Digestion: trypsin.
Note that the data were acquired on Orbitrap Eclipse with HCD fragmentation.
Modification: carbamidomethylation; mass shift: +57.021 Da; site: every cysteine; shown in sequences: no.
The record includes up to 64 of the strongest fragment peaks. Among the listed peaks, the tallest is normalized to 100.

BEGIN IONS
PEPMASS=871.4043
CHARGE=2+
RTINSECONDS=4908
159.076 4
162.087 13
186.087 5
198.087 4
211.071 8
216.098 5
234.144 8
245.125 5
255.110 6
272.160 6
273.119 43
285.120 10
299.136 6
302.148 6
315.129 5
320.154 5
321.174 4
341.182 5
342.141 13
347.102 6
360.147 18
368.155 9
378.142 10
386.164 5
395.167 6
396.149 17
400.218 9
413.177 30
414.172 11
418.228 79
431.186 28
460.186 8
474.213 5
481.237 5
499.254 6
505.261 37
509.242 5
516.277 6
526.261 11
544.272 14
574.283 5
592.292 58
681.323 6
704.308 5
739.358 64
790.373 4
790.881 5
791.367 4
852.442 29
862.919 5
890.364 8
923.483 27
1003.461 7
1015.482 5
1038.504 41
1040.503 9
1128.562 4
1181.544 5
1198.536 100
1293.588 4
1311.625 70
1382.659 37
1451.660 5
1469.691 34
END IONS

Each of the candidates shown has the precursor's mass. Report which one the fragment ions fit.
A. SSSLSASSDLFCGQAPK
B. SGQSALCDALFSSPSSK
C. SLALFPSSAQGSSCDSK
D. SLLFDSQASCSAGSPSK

B
b and y ions matched: 0 for A, 19 for B, 2 for C and 2 for D.

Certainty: 0.99
Peak labels: 159.076 int. SA | 186.087 int. GQ | 198.087 int. QS-H2O | 216.098 int. QS | 234.144 y2 | 245.125 a3 | 255.110 b3-H2O | 272.160 int. SAL | 273.119 b3 | 321.174 y3 | 342.141 b4-H2O | 347.102 int. CDA | 360.147 b4 | 400.218 y4-H2O | 413.177 b5-H2O | 418.228 y4 | 431.186 b5 | 460.186 int. ALCD | 505.261 y5 | 516.277 a6 | 526.261 b6-H2O | 544.272 b6 | 574.283 y6-H2O | 592.292 y6 | 704.308 b7 | 739.358 y7 | 790.373 y15-H2O 2+ | 790.881 y15-H2O 2+ isotope | 852.442 y8 | 890.364 b9 | 923.483 y9 | 1038.504 y10 | 1198.536 y11 | 1311.625 y12 | 1382.659 y13 | 1469.691 y14